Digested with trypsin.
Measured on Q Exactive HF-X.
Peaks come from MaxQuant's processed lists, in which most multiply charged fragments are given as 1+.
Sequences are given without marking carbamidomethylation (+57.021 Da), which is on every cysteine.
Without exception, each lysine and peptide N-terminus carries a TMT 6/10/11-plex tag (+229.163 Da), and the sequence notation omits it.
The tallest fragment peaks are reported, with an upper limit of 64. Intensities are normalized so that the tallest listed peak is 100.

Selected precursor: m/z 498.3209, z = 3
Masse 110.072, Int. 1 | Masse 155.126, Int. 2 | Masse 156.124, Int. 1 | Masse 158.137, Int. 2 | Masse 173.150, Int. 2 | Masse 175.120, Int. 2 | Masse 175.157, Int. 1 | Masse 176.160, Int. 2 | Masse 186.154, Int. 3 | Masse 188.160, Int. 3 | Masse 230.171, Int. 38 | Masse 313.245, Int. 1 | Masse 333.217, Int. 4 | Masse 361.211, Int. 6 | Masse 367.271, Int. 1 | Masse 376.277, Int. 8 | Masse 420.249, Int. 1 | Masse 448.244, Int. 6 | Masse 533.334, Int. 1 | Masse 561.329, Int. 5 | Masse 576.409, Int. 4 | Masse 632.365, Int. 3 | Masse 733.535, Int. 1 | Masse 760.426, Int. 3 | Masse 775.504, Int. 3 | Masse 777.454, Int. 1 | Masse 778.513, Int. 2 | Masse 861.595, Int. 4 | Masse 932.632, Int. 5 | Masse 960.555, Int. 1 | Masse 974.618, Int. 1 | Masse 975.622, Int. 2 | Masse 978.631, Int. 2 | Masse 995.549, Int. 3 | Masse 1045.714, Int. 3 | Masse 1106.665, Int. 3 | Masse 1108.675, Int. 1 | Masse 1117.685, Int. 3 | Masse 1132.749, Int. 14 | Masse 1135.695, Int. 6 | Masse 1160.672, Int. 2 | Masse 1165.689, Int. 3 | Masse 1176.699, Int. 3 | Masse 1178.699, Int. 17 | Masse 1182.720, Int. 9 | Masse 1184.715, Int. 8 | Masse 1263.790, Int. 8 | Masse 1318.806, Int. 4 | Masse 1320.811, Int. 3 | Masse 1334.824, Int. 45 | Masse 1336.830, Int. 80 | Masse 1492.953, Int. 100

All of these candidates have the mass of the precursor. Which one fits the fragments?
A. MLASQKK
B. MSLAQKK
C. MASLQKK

(B)

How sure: near certain, 99%
What each peak is: 1492.95 precursor+; 230.17 tag ion; 1132.75 y6+; 376.28 y1+; 448.24 b2+; 361.21 b1+; 932.63 y4+; 561.33 b3+; 333.22 a1+; 861.60 y3+; 1045.71 y5+; 760.43 b5+; 632.37 b4+; 1117.69 b6+; 533.33 a3+; 420.25 a2+; 733.54 y2+; 367.27 y2++